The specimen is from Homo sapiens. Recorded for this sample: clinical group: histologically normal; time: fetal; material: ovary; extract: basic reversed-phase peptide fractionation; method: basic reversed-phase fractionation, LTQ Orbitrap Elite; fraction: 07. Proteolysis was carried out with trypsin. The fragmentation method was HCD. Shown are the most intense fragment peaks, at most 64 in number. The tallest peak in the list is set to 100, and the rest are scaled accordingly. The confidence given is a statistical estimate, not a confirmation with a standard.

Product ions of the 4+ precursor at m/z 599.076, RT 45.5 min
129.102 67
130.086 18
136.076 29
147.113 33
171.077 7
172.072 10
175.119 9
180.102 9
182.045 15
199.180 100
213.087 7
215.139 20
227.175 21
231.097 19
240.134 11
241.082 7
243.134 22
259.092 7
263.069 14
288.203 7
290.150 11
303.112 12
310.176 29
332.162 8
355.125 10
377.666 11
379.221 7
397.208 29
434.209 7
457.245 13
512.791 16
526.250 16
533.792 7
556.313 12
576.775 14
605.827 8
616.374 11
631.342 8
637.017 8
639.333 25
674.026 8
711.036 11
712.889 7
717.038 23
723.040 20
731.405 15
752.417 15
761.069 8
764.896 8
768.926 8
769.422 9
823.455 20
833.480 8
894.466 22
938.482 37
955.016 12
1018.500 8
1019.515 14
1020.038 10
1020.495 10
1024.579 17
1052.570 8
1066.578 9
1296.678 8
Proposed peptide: LIEENEKLKTEKDALLESYK
ID confidence: 99%
PTMs: none
Monoisotopic mass: 2392.2737 Da
Intensity explained: 60%
Observed mass: 2392.275 Da
Annotated peaks: [(147.113, "y1"), (310.176, "y2"), (397.208, "y3"), (526.250, "y4"), (639.333, "y5"), (752.417, "y6"), (823.455, "y7"), (938.482, "y8"), (1066.578, "y9"), (533.792, "y9++"), (1296.678, "y11"), (712.889, "y12++"), (769.422, "y13++"), (833.480, "y14++"), (955.016, "y16++"), (637.017, "y16+++"), (723.040, "y18+++"), (227.175, "b2"), (129.102, "y1-H2O"), (130.086, "y1-NH3"), (199.180, "a2"), (213.087, "int TE-H2O"), (215.139, "int IE-CO"), (231.097, "int TE"), (241.082, "int EE-H2O"), (243.134, "int IE"), (259.092, "int EE"), (136.076, "imm Y")]